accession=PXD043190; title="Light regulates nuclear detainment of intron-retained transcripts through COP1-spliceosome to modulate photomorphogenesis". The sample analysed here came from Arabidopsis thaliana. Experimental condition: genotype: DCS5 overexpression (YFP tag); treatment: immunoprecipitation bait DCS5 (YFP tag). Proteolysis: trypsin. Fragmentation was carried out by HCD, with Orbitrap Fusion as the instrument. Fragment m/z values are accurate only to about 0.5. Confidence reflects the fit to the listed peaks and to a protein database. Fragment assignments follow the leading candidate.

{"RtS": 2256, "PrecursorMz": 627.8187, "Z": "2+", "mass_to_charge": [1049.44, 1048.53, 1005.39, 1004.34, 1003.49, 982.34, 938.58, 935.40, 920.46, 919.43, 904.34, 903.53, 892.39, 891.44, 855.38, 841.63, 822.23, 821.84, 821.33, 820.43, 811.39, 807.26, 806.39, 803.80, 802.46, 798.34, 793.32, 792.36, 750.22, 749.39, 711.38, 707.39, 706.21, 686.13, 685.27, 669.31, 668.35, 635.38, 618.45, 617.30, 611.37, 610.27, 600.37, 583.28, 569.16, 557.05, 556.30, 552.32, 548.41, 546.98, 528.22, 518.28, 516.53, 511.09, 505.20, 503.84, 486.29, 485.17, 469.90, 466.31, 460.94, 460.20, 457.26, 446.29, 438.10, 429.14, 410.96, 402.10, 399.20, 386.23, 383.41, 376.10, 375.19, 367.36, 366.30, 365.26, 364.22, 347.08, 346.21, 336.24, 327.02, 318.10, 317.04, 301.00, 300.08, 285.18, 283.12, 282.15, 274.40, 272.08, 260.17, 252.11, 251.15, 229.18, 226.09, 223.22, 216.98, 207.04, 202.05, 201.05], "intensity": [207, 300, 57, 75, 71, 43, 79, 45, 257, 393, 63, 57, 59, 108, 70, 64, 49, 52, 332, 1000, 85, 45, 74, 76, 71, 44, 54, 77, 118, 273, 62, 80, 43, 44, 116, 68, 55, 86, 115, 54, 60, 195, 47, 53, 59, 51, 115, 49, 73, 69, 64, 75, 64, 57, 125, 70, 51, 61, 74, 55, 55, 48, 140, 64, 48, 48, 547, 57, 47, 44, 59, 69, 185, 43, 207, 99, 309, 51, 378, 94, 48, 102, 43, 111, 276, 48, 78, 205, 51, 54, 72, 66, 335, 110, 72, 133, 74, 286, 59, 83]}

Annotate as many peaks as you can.
ion	m/z
y2 +ST	207.04
y7	707.39
y9 +PS	891.44
b2 +HL	251.15
b3 +I	364.22
b5 +PS	548.41
b6 +S	635.38
b7 +N	749.39
b7^2	375.19
b8 +A	820.43
b8^2	410.96
b9 +V	919.43
b10 +E	1048.53
y3-18	318.10
b3-18	346.21
b6-18	617.30
b8-18	802.46
a2	223.22
a3	336.24
b3 13C	365.26
b7 13C	750.22
b8 13C	821.33
y9 13C	892.39
b9 13C	920.46
b10 13C	1049.44

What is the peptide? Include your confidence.
  HLIPSSNAVEST, 99%

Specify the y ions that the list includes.
y2, y7 and y9.